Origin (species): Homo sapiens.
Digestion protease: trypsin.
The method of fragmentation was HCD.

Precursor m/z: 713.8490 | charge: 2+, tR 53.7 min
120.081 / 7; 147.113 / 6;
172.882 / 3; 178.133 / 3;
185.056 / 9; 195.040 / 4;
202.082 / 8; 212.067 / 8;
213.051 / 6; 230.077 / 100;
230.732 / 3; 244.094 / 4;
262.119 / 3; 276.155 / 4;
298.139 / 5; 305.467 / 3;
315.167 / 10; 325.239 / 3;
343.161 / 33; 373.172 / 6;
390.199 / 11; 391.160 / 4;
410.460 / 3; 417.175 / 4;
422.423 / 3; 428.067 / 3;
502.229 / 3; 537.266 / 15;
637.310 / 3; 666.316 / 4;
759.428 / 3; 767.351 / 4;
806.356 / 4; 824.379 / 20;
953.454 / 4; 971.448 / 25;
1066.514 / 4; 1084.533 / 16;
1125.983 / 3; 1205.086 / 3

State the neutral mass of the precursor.
Using (m/z − 1.00728) × 2, the mass is 1425.683 Da.

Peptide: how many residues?
Number of residues: 12.

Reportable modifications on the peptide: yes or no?
No, there is none to report.

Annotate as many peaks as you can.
{"y1": 147.113, "y2": 276.155, "y3": 390.199, "y4": 537.266, "y5": 666.316, "y6": 767.351, "y7": 824.379, "y8": 971.448, "y9": 1084.533, "b2": 230.077, "b3": 343.161, "y3-NH3": 373.172, "y9-H2O": 1066.514, "b2-H2O": 212.067, "b2-NH3": 213.051, "a2": 202.082, "a3": 315.167, "int NE": 244.094, "int FN": 262.119, "int EFN": 391.160, "imm(F)": 120.081}

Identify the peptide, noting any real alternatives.
1. DNILFGTEFNEK [very strong]

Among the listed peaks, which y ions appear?
y1, y2, y3, y4, y5, y6, y7, y8 and y9.

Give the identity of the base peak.
The ion at m/z 230.077 is b2, corresponding to the first 2 residues (DN), charge 1+.

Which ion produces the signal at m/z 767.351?
The ion at m/z 767.351 is y6, corresponding to the last 6 residues (TEFNEK), charge 1+.

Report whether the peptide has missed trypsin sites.
No missed sites.